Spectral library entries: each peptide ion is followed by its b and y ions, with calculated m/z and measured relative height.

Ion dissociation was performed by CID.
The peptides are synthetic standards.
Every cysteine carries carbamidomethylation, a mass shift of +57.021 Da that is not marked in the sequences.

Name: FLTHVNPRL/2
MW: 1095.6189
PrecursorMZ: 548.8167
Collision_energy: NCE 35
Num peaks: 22
250.137 1 b4^2
250.153 1 y4^2
261.160 9 b2
288.203 1 y2
356.692 1 b6^2
362.207 9 b3
368.217 51 y6^2
385.256 20 y3
405.219 1 b7^2
418.741 100 y7^2
475.283 17 y8^2
483.269 29 b8^2
499.266 64 b4
499.299 64 y4
598.335 73 b5
598.367 73 y5
712.378 11 b6
735.426 24 y6
809.430 1 b7
836.474 29 y7
949.558 1 y8
965.532 2 b8

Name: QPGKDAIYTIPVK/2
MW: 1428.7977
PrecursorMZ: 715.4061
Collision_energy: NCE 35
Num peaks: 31
226.119 12 b2
246.181 1 y2
283.140 3 b3
299.153 4 b6^2
343.234 100 y3
411.235 19 b4
417.260 10 y7^2
437.227 13 b8^2
456.318 50 y4
510.292 12 y9^2
526.262 23 b5
544.293 17 b10^2
557.366 35 y5
574.340 21 y10^2
597.299 13 b6
602.850 53 y11^2
642.353 40 b12^2
651.377 78 y12^2
710.383 2 b7
720.429 29 y6
833.513 14 y7
873.446 12 b8
904.550 41 y8
974.494 21 b9
1019.577 31 y9
1087.578 24 b10
1147.672 3 y10
1184.631 9 b11
1204.694 17 y11
1283.699 21 b12
1301.746 11 y12

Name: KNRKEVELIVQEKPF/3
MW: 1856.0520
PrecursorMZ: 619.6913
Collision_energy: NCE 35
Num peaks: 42
196.121 1 y3^2
200.127 1 b3^2
243.145 1 b2
260.642 1 y4^2
263.139 30 y2
264.174 3 b4^2
324.671 1 y5^2
328.696 1 b5^2
374.205 3 y6^2
378.230 4 b6^2
391.234 4 y3
399.246 2 b3
430.747 1 y7^2
442.751 9 b7^2
487.289 1 y8^2
499.293 30 b8^2
520.277 8 y4
527.341 8 b4
555.835 68 b9^2
601.345 16 y10^2
605.369 36 b10^2
648.335 9 y5
656.384 3 b5
665.866 1 y11^2
669.399 23 b11^2
729.914 2 y12^2
733.920 36 b12^2
747.404 28 y6
755.452 4 b6
797.967 100 b13^2
846.494 14 b14^2
860.488 10 y7
864.986 5 y14^2
884.495 3 b7
973.572 3 y8
997.579 4 b8
1102.614 1 y9
1110.663 4 b9
1201.683 1 y10
1209.731 5 b10
1337.790 1 b11
1466.833 1 b12

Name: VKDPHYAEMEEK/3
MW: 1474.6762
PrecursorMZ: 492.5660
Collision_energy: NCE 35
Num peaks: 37
138.581 1 y2^2
147.113 1 y1
172.102 1 b3^2
203.103 1 y3^2
220.629 1 b4^2
228.171 19 b2
268.623 1 y4^2
276.155 7 y2
289.158 2 b5^2
333.144 1 y5^2
343.198 100 b3
368.663 1 y6^2
370.690 2 b6^2
405.198 1 y3
406.208 2 b7^2
440.250 1 b4
450.194 2 y7^2
470.730 2 b8^2
518.724 16 y8^2
536.238 3 y4
536.250 3 b9^2
577.309 3 b5
600.771 19 b10^2
624.764 16 y10^2
665.281 6 y5
665.293 6 b11^2
688.811 12 y11^2
736.318 7 y6
740.373 1 b6
811.410 1 b7
899.382 13 y7
940.452 1 b8
1036.440 1 y8
1071.493 1 b9
1133.493 1 y9
1200.535 1 b10
1248.520 1 y10

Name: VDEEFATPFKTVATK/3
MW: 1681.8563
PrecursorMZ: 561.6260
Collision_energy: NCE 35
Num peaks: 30
209.637 1 y4^2
215.103 11 b2
248.160 1 y2
260.160 1 y5^2
319.198 1 y3
324.208 1 y6^2
344.145 3 b3
418.266 1 y4
446.269 9 y8^2
473.188 3 b4
496.792 20 y9^2
519.314 2 y5
532.311 18 y10^2
582.782 2 b10^2
605.845 46 y11^2
620.256 2 b5
633.306 1 b11^2
647.409 1 y6
670.366 27 y12^2
691.293 69 b6
718.359 2 b13^2
734.888 100 y13^2
792.341 58 b7
792.401 58 y14^2
889.394 1 b8
891.530 1 y8
992.578 1 y9
1063.615 1 y10
1210.683 1 y11
1265.605 1 b11

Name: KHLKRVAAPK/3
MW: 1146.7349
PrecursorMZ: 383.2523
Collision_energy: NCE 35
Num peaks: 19
147.113 2 y1
158.105 1 y3^2
193.624 1 y4^2
244.166 4 y2
254.174 1 b4^2
266.161 1 b2
315.203 1 y3
321.208 2 y6^2
332.224 1 b5^2
417.277 1 b7^2
441.798 16 y8^2
452.796 10 b8^2
485.308 1 y5
501.322 14 b9^2
507.340 1 b4
510.327 100 y9^2
641.409 1 y6
769.504 1 y7
882.588 1 y8

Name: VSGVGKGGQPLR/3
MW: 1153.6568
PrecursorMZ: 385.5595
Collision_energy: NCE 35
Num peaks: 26
175.119 2 y1
187.108 12 b2
193.132 1 y3^2
244.129 1 b3
257.161 1 y4^2
264.661 1 b6^2
288.203 1 y2
314.182 1 y6^2
343.198 3 b4
385.256 1 y3
385.711 1 b9^2
400.219 1 b5
406.741 14 y8^2
434.238 1 b10^2
456.275 5 y9^2
484.785 100 y10^2
490.780 1 b11^2
513.314 2 y4
528.301 32 y11^2
528.314 32 b6
570.336 1 y5
585.336 1 b7
627.357 1 y6
642.357 1 b8
770.416 1 b9
812.474 1 y8

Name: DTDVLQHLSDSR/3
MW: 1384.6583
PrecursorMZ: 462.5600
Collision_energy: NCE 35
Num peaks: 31
131.579 1 y2^2
175.119 1 y1
189.093 7 y3^2
217.082 11 b2
232.609 1 y4^2
262.151 17 y2
289.151 1 y5^2
332.109 5 b3
357.680 5 y6^2
377.178 2 y3
405.193 1 b7^2
431.177 9 b4
461.735 1 b8^2
464.210 1 y4
478.251 52 y8^2
505.251 2 b9^2
527.786 16 y9^2
544.261 4 b5
562.765 3 b10^2
577.294 2 y5
585.299 100 y10^2
606.281 1 b11^2
635.823 1 y11^2
672.320 1 b6
714.353 1 y6
809.379 1 b7
842.411 1 y7
922.463 1 b8
955.496 1 y8
1009.495 1 b9
1124.522 1 b10

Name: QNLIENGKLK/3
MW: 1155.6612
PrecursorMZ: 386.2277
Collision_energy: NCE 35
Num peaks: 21
147.113 5 y1
194.650 2 y3^2
223.160 2 y4^2
243.109 6 b2
260.197 4 y2
280.182 21 y5^2
356.193 5 b3
388.292 1 y3
401.245 62 y7^2
445.313 8 y4
449.243 2 b8^2
457.787 100 y8^2
469.277 5 b4
505.785 8 b9^2
514.809 10 y9^2
559.356 12 y5
598.320 2 b5
688.399 6 y6
769.384 1 b7
801.483 1 y7
1010.563 1 b9

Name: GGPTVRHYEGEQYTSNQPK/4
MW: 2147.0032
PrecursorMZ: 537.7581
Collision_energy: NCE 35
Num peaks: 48
212.103 1 b3
235.798 1 b7^3
244.166 5 y2
287.153 4 y5^2
290.152 1 b8^3
313.151 2 b4
333.167 1 b9^3
337.677 12 y6^2
352.174 1 b10^3
353.193 5 b7^2
372.224 3 y3
395.188 2 b11^3
412.219 1 b5
419.209 7 y7^2
434.725 7 b8^2
437.874 17 b12^3
483.238 10 y8^2
486.267 14 y4
492.229 24 b13^3
499.246 11 b9^2
525.911 100 b14^3
568.320 4 b6
573.299 45 y5
576.270 2 y10^2
579.604 6 y14^3
592.278 18 b11^2
612.627 3 y15^3
635.622 15 b17^3
640.791 14 y11^2
646.310 2 y16^3
656.307 86 b12^2
667.973 7 b18^3
674.347 33 y6
678.661 4 y17^3
697.668 5 y18^3
705.379 11 b7
722.323 1 y12^2
737.839 43 b13^2
788.363 5 b14^2
831.879 2 b15^2
837.410 5 y7
868.442 1 b8
868.903 1 y14^2
888.900 1 b16^2
918.437 1 y15^2
997.485 1 b9
1001.456 1 b18^2
1183.549 1 b11

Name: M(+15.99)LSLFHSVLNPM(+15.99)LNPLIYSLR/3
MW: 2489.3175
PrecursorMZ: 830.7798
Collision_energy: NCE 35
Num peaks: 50
261.127 1 b2
288.203 1 y2
326.195 1 y5^2
348.159 1 b3
373.189 1 b6^2
375.235 4 y3
416.705 1 b7^2
431.263 4 y7^2
461.243 1 b4
466.239 1 b8^2
488.285 2 y8^2
522.781 1 b9^2
538.298 15 y4
544.827 1 y9^2
579.802 6 b10^2
608.311 1 b5
618.344 1 y10^2
628.329 3 b11^2
651.382 6 y5
666.871 100 y11^2
701.846 14 b12^2
723.892 15 y12^2
745.370 1 b6
758.389 21 b13^2
764.466 3 y6
780.434 3 y13^2
815.410 22 b14^2
832.402 1 b7
861.519 33 y7
863.936 4 b15^2
920.478 5 b16^2
931.471 4 b8
942.014 1 y16^2
975.562 20 y8
977.020 15 b17^2
1015.548 1 y17^2
1044.555 13 b9
1072.090 1 y18^2
1088.646 9 y9
1102.068 1 b19^2
1115.606 5 y19^2
1158.598 47 b10
1158.610 47 b20^2
1235.682 1 y10
1255.650 1 b11
1332.734 5 y11
1402.686 1 b12
1446.777 1 y12
1515.770 1 b13
1629.813 1 b14

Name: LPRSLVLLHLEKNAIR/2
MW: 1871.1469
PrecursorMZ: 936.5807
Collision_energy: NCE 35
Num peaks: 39
288.203 2 y2
359.240 2 y3
367.245 8 b3
454.277 4 b4
473.283 9 y4
490.785 3 y8^2
515.332 6 b9^2
567.361 8 b5
571.874 8 b10^2
601.378 67 y5
636.395 11 b11^2
653.404 3 y11^2
666.430 11 b6
700.443 5 b12^2
709.946 6 y12^2
730.421 14 y6
753.462 11 y13^2
757.464 9 b13^2
779.514 26 b7
792.983 22 b14^2
831.512 100 y14^2
843.505 24 y7
849.525 31 b15^2
880.039 34 y15^2
892.598 57 b8
980.564 54 y8
1029.657 25 b9
1093.648 31 y9
1142.741 26 b10
1206.732 38 y10
1271.783 81 b11
1305.800 18 y11
1399.878 12 b12
1418.884 17 y12
1505.916 53 y13
1513.921 3 b13
1584.958 8 b14
1662.017 1 y14
1698.042 28 b15